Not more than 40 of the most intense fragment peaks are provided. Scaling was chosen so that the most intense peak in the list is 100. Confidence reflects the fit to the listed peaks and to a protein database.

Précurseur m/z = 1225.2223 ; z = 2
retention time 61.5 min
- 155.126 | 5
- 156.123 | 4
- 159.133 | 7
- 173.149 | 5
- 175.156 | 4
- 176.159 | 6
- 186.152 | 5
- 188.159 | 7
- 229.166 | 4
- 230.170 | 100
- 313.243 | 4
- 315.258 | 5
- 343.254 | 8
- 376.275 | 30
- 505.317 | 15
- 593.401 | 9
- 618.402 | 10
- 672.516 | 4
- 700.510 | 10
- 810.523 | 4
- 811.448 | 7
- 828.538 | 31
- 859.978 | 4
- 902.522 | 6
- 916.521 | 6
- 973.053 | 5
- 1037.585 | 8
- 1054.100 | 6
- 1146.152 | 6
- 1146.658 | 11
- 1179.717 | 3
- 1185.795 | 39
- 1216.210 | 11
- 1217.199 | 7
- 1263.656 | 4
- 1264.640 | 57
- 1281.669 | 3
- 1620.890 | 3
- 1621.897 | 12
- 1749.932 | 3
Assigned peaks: 230.17 (intact tag); 315.26 (a1); 343.25 (b1); 376.28 (y1); 505.32 (y2); 593.40 (y6 2+); 618.40 (y3); 672.52 (a2); 700.51 (b2); 810.52 (y5-H2O); 811.45 (b7 2+); 828.54 (y5); 859.98 (b8 2+); 916.52 (b9 2+); 1037.59 (b11 2+); 1054.10 (y11 2+); 1185.80 (y6); 1216.21 (p-H2O 2+); 1264.64 (b6); 1620.89 (y9); 1621.90 (b7); 1749.93 (y10)
Interpretation: [+229.1629]-LK[+229.1629]EC[+57.0215]C[+57.0215]DK[+229.1629]PLLEK[+229.1629] (confidence 0.99)
Explained intensity: 80%; Cleavages seen: 9 of 11; Organism: Bos taurus; Measured neutral mass: 2448.430 Da

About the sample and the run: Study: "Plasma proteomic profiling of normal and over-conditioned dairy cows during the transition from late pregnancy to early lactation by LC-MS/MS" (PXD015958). Species of origin: Bos taurus. The sample: strain: Holstein; material: blood plasma. The proteins had been digested by trypsin. Run on Q Exactive Plus.